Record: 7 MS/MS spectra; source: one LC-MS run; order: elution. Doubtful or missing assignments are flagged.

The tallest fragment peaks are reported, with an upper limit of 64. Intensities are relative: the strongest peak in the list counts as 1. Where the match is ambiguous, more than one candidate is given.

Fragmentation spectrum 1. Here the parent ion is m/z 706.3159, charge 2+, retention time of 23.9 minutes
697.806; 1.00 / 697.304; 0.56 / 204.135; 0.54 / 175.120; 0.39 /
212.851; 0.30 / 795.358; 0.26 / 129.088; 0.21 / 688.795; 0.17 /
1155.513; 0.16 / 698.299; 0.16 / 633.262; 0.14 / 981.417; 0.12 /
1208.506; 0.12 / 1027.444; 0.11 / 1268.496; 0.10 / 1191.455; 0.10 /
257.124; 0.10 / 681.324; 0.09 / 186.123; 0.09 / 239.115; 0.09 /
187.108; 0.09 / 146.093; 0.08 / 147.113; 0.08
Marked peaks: 147.113 -> y1 +K; 204.135 -> y2 +G; 1027.444 -> y9; 1155.513 -> y10 +Q; 257.124 -> b2 +QQ; 1208.506 -> b10; 186.123 -> y2-18; 187.108 -> y2-17; 239.115 -> b2-18; 681.324 -> b5-18; 1191.455 -> b10-17; 697.304 -> prec-18^2; 697.806 -> prec-17^2
Possible peptides: {"QQQQWATAEDGK plus a sodium ion in place of a proton (+21.982 Da), site not determined": 0.40}
Observed mass: 1410.617 Da

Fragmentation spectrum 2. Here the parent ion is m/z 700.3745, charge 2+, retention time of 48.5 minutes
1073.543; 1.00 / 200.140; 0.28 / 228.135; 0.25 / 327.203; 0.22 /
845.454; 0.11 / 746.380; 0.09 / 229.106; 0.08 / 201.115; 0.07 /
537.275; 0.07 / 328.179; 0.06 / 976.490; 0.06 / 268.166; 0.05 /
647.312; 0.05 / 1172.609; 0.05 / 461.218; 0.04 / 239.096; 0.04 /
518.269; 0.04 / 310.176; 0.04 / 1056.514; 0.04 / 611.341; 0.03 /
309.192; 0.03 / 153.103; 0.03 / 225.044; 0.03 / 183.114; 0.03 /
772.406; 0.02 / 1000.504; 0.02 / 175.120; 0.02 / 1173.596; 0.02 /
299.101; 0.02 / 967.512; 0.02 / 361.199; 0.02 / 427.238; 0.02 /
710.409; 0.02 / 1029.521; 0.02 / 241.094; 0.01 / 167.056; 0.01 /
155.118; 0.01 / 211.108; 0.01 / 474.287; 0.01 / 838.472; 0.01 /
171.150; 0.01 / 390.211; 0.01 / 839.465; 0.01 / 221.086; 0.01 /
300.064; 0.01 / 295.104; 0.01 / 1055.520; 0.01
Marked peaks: 175.120 -> y1 +R; 390.211 -> y3 +TN; 518.269 -> y4 +Q; 647.312 -> y5 +E; 746.380 -> y6 +V; 845.454 -> y7 +V; 976.490 -> y8 +M; 1073.543 -> y9 +P; 537.275 -> y9^2; 1172.609 -> y10 +V; 228.135 -> b2 +NL; 327.203 -> b3 +V; 1056.514 -> y9-17; 211.108 -> b2-17; 309.192 -> b3-18; 310.176 -> b3-17; 200.140 -> a2; 427.238 -> int VPMV
Possible peptides: {"NLVPMVVEQTNR": 0.99}
Elemental formula: C59H102N18O19S | Bond coverage: 9 of 11 | Observed mass: 1398.734 Da

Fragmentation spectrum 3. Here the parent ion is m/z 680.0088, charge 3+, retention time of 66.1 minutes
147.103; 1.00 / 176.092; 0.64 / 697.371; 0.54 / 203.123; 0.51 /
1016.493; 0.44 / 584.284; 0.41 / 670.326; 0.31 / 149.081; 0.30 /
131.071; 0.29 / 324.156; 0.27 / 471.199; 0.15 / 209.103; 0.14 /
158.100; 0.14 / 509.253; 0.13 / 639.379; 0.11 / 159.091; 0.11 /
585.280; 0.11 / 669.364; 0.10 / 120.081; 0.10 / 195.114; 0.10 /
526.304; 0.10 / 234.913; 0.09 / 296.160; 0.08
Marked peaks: 1016.493 -> y8; 670.326 -> y11^2 +PPE; 209.103 -> b2 +HA; 471.199 -> b4 +FD; 584.284 -> b5 +L; 697.371 -> b6 +L; 324.156 -> int PPE; 120.081 -> F immonium; 159.091 -> W immonium
Possible peptides: {"HAFDLLPPEPWNGQTWK selected as M+2": 0.90}
Elemental formula: C97H134N24O25 | Bond coverage: 5 of 16 | Observed mass: 2037.005 Da (M+2 peak)

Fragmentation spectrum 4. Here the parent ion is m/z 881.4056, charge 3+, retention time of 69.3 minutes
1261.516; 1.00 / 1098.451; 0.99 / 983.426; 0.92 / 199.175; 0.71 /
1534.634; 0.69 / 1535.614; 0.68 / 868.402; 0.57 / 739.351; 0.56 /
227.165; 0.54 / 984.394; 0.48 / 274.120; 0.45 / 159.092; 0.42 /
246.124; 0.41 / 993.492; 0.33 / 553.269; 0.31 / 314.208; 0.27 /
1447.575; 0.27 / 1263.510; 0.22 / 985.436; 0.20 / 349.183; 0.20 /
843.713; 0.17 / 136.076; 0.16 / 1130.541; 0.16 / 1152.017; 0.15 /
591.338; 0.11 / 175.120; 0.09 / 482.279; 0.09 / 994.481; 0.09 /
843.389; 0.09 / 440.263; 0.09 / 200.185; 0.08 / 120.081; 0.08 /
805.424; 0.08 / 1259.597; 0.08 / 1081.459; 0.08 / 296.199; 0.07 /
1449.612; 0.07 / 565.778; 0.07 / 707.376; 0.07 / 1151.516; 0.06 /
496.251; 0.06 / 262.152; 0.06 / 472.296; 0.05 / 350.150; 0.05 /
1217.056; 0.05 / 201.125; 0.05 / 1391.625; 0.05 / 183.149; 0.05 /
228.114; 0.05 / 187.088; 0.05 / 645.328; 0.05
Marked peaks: 175.120 -> y1 +R; 262.152 -> y2 +S; 591.338 -> y5 +MVV; 805.424 -> y7 +VD; 993.492 -> y9 +GM; 1130.541 -> y10 +H; 565.778 -> y10^2; 1259.597 -> y11 +E; 985.436 -> y17^2; 1152.017 -> y20^2 +GFQ[Deamidated]; 843.713 -> y22^3 +PE; 183.149 -> a2; 120.081 -> F immonium; 136.076 -> Y immonium
Possible peptides: {"LPEGFQ[Deamidated]SSEYLMEHGMVDMVVSR": 0.85}
Elemental formula: C114H176N28O38S3 | Bond coverage: 10 of 22 | Observed mass: 2641.195 Da

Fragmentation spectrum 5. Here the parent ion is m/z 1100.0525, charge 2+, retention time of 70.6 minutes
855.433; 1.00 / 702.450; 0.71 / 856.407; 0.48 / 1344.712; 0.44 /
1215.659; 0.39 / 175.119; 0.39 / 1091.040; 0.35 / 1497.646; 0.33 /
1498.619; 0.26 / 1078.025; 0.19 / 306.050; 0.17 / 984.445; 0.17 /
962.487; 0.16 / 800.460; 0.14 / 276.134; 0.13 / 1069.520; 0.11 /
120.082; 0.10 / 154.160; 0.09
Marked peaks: 175.119 -> y1 +R; 702.450 -> y6; 1215.659 -> y11; 1344.712 -> y12 +E; 962.487 -> y17^2; 276.134 -> b2 +FQ; 984.445 -> b8; 1497.646 -> b13; 1091.040 -> prec-18^2; 120.082 -> F immonium
Possible peptides: {"FQPVFVDEPTAEDTISILR plus a sodium ion in place of a proton (+21.982 Da), site not determined": 0.40}
Observed mass: 2198.090 Da

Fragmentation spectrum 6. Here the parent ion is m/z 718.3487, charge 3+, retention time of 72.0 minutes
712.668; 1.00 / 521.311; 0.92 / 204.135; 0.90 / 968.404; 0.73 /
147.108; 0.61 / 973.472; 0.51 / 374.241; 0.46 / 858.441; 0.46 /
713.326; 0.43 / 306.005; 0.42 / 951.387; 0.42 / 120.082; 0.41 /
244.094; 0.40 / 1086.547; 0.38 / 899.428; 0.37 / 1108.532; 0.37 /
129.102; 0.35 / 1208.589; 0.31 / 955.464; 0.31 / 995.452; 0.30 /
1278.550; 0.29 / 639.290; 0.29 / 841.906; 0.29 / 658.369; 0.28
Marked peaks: 204.135 -> y2 +GK; 374.241 -> y4 +GL; 521.311 -> y5 +F; 658.369 -> y6 +H; 858.441 -> y8 +AE; 973.472 -> y9 +D; 1086.547 -> y10 +L; 841.906 -> y15^2; 955.464 -> y17^2 +LN; 244.094 -> b2 +QD; 968.404 -> b8; 129.102 -> y1-18; 951.387 -> b8-17; 1278.550 -> b11-17; 995.452 -> b18-17^2; 712.668 -> prec-17^3; 120.082 -> F immonium
Possible peptides: {"QDLNFAQEVLDAEHFGLGK + a sodium ion in place of a proton (+21.982 Da) (site open)": 0.90}
Observed mass: 2152.024 Da

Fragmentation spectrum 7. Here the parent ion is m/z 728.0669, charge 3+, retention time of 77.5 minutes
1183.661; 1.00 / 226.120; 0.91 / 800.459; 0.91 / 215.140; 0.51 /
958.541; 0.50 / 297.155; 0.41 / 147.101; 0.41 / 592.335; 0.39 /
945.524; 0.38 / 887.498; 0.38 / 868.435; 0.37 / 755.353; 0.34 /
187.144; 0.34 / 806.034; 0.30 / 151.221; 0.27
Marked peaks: 800.459 -> y7; 887.498 -> y8 +S; 958.541 -> y9 +A; 1183.661 -> y11 +PQ; 592.335 -> y11^2; 755.353 -> b8-18; 868.435 -> b9-18; 187.144 -> int TL-28; 215.140 -> int TL; 226.120 -> int PQ; 297.155 -> int PQA
Possible peptides: {"N[Deamidated]GLSELGTLIPQASPIVLC[Carbamidomethyl]AK": 0.60}
Observed mass: 2181.179 Da

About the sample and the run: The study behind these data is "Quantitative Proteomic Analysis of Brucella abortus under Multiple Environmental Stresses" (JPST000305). The sample analysed here came from Brucella abortus. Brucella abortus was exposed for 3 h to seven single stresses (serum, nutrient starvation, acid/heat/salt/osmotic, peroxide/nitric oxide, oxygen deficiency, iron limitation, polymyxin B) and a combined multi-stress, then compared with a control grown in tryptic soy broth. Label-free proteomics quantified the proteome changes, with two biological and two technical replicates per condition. Enzyme used for proteolysis: trypsin. What were the spectra measured on? Q Exactive.